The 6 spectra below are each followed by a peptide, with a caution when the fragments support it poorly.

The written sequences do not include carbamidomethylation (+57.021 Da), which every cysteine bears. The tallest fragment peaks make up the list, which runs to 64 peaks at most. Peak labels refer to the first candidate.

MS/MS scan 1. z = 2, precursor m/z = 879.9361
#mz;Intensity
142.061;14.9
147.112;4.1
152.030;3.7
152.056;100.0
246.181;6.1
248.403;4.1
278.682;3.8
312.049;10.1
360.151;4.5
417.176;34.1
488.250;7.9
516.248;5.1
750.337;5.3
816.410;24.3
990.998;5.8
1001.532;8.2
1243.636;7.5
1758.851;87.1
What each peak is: 147.112 = y1; 246.181 = y2; 816.410 = y7; 1001.532 = y9; 1243.636 = y12; 360.151 = b3; 417.176 = b4; 516.248 = b5; 488.250 = a5
Candidate: [-17.0265]-QTFGVGNAGKPTQDEVK (strong)
Elemental formula: C76H119N21O27; Calculated monoisotopic mass: 1757.8584 Da; Bond coverage: 7 of 16; Precursor neutral mass: 1757.858 Da; Stretches of unproven order: Q1-F3, G6-A8, G9-K10, P11-E15

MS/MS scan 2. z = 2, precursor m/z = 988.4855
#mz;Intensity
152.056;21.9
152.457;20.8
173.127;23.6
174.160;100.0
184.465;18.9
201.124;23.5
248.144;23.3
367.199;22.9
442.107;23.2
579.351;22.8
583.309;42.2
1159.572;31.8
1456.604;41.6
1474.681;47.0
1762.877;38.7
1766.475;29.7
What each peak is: 583.309 = y5; 1159.572 = y10; 1474.681 = y12; 201.124 = b2; 173.127 = a2
Candidate: SITTVEWENSFVSVYSK (strong)
Elemental formula: C90H134N20O30; Calculated monoisotopic mass: 1974.9575 Da; Bond coverage: 4 of 16; Precursor neutral mass: 1974.956 Da; Stretches of unproven order: S1-I2, T3-V5, E6-W7, E8-V12, S13-K17

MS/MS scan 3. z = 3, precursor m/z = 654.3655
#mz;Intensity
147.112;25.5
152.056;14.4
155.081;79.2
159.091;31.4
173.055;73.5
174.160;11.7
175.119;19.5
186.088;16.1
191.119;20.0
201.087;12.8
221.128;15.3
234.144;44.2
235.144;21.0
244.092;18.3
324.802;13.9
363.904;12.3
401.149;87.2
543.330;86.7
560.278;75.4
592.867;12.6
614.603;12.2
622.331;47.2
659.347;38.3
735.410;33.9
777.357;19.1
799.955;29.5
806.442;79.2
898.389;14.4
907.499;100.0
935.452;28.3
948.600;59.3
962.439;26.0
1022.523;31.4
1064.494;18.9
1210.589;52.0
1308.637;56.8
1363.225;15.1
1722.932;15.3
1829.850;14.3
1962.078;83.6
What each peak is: 147.112 = y1; 234.144 = y2; 777.357 = y7; 948.600 = b8; 543.330 = b9^2+; 592.867 = b10^2+; 799.955 = b14^2+; 175.119 = b3-H2O^2+
Candidate: RPLILQLNHVALDDESK (strong)
Elemental formula: C86H145N25O27; Calculated monoisotopic mass: 1960.0742 Da; Bond coverage: 6 of 16; Precursor neutral mass: 1960.075 Da; Stretches of unproven order: R1-N8, A11-D14

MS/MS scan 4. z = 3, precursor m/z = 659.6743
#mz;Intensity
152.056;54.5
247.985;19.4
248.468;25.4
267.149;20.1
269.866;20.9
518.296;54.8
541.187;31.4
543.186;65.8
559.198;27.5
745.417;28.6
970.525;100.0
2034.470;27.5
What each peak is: 518.296 = y4; 745.417 = y6; 970.525 = y8; 267.149 = a2
Candidate: FFGTGPEGLTPQQVETLR (weak)
Precursor neutral mass: 1976.001 Da

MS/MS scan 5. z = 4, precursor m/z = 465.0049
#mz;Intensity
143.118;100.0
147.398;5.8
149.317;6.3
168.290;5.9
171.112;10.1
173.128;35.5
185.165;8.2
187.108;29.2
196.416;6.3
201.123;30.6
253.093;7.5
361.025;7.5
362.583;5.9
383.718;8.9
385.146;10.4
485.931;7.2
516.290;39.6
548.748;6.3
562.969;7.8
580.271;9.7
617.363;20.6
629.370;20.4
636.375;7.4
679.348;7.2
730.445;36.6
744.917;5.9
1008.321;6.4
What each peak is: 516.290 = y4; 629.370 = y5; 383.718 = y6^2+; 562.969 = y14^3+; 171.112 = b2; 485.931 = b13^3+; 143.118 = a2; 253.093 = DH internal
Candidate: GLDVDHLVIEHINVQR (strong)
Elemental formula: C81H133N25O25; Calculated monoisotopic mass: 1855.9904 Da; Bond coverage: 5 of 15; Precursor neutral mass: 1855.990 Da; Stretches of unproven order: G1-L2, D3-E10, V14-R16

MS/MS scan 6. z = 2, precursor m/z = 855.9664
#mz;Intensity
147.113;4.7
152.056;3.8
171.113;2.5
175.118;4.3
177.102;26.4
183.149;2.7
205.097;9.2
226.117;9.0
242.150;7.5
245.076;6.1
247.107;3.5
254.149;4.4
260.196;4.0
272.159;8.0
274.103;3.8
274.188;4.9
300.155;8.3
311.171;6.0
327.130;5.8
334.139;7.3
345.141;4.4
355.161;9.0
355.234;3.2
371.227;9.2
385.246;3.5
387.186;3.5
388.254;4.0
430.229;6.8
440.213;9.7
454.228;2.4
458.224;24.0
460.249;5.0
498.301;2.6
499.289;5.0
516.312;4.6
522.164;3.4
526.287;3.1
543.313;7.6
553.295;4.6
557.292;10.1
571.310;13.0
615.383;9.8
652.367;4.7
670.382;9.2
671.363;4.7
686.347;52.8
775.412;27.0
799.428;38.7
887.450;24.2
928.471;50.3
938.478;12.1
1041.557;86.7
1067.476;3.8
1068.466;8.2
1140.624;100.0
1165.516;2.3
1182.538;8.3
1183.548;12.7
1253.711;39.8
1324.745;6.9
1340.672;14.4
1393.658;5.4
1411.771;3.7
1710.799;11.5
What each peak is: 175.118 = y1; 274.188 = y2; 460.249 = y4; 686.347 = y6; 799.428 = y7; 928.471 = y8; 1041.557 = y9; 1140.624 = y10; 1253.711 = y11; 1324.745 = y12; 1411.771 = y13; 171.113 = b2; 300.155 = b3; 387.186 = b4; 458.224 = b5; 571.310 = b6; 670.382 = b7; 440.213 = b5-H2O; 553.295 = b6-H2O; 652.367 = b7-H2O; 272.159 = a3; 430.229 = a5; 543.313 = a6; 274.103 = GES internal; 345.141 = GESA internal; 371.227 = SAIV internal
Candidate: LGESAIVIELPEGEVR (very strong)
Elemental formula: C75H127N19O26; Calculated monoisotopic mass: 1709.9200 Da; Bond coverage: 12 of 15; Precursor neutral mass: 1709.918 Da; Stretches of unproven order: L1-G2, P11-E12, G13-E14

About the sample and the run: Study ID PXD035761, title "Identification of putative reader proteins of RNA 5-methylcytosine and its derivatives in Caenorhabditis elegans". Source species: Caenorhabditis elegans. The proteins were cleaved with trypsin. Analysis was carried out on Q Exactive. Processing: isotope clusters collapsed and converted to charge 1; other peaks left as measured.